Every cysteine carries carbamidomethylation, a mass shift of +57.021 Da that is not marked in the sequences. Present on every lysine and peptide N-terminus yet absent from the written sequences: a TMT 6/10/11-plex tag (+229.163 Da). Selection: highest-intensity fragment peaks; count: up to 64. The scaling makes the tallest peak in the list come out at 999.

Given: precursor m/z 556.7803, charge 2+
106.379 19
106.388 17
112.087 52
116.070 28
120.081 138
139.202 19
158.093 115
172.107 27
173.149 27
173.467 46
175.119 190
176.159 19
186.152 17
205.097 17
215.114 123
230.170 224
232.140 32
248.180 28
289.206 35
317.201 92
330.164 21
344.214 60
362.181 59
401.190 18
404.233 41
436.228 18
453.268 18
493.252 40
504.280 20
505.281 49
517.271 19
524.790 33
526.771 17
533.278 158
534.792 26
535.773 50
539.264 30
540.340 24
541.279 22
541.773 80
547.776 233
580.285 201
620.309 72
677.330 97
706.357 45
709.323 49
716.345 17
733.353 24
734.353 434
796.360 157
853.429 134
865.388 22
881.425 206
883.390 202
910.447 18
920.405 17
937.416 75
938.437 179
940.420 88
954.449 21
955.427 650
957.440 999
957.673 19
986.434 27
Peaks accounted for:
| m/z | ion |
|---|---|
| 112.087 | immonium R-NH3 |
| 120.081 | immonium F |
| 158.093 | y1-NH3+ |
| 175.119 | y1+ |
| 205.097 | int GF |
| 215.114 | y2-NH3+ |
| 230.170 | cleaved tag |
| 232.140 | y2+ |
| 289.206 | a1+ |
| 317.201 | b1+ |
| 362.181 | y3-NH3+ |
| 404.233 | b2+ |
| 436.228 | y4+ |
| 493.252 | y5+ |
| 505.281 | a3+ |
| 533.278 | b3+ |
| 547.776 | prec-H2O++ |
| 580.285 | y6+ |
| 620.309 | b4+ |
| 677.330 | b5+ |
| 706.357 | a6+ |
| 709.323 | y7+ |
| 716.345 | b6-H2O+ |
| 734.353 | b6+ |
| 796.360 | y8+ |
| 853.429 | a7+ |
| 881.425 | b7+ |
| 910.447 | a8+ |
| 938.437 | b8+ |
Interpretation: SSESGGFGR, probability 99%
Mods: only the fixed ones | Elemental formula: C43[13C]4H74N13[15N]O17 | Monoisotopic mass: 1111.5461 Da | Bonds covered: 8 of 8 | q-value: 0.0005 | Protein: Uncharacterized protein (CHLRE_02g084150v5, A0A2K3E0P6) | Protein positions: 2423-2431 | Protein's organism: Chlamydomonas reinhardtii | Order taken from the database: none

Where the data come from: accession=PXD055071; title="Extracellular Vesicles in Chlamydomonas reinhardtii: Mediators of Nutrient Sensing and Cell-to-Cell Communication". Sample origin: Chlamydomonas reinhardtii. Sample details: material: extracellular vesicles from culture medium. Digestion protease: trypsin. Note that the data were acquired on Orbitrap Fusion with HCD fragmentation.